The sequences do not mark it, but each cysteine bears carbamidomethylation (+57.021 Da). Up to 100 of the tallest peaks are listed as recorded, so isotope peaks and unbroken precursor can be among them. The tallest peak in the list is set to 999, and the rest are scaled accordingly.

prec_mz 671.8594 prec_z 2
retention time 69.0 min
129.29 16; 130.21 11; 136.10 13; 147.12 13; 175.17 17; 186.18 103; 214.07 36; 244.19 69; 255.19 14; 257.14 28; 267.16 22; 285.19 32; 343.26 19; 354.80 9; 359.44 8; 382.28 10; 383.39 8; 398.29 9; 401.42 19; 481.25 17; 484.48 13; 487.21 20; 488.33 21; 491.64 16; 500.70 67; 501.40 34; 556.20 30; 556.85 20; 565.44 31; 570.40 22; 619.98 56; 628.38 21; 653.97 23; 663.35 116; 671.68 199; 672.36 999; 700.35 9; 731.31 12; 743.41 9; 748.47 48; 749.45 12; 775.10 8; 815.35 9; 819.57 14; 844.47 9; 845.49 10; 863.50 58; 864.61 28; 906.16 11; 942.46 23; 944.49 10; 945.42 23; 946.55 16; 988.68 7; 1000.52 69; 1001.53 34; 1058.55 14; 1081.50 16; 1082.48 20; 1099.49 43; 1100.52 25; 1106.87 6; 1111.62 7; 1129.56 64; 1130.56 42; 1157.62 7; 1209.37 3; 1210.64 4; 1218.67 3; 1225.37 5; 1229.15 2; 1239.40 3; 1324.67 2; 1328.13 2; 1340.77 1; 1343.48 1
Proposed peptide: NVEHDTFVLIR
Confidence in the match: 0.99
PTMs: none
Chemical formula: C60H95N17O18
Mass error: +0.1 ppm
Matched intensity: 25%
Backbone bonds with an ion: 6 of 10
Neutral mass: 1341.704 Da
Explained peaks: 175.17 y1; 186.18 a2; 214.07 b2; 343.26 b3; 401.42 y3; 500.70 y8(2+); 565.44 y9(2+); 748.47 y6; 749.45 y6 isotope; 815.35 a7; 845.49 y7-H2O; 863.50 y7; 864.61 y7 isotope; 942.46 b8; 1000.52 y8; 1001.53 y8 isotope; 1111.62 y9-H2O; 1129.56 y9; 1130.56 y9 isotope; 1210.64 y10-H2O

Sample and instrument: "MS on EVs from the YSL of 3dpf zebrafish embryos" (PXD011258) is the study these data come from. Sample from Danio rerio. Experimental condition: material: extracellular vesicles. Digestion was done with trypsin. Instrument = LTQ Orbitrap; fragmentation = HCD. MS2 resolution: low (0.5 m/z tolerance).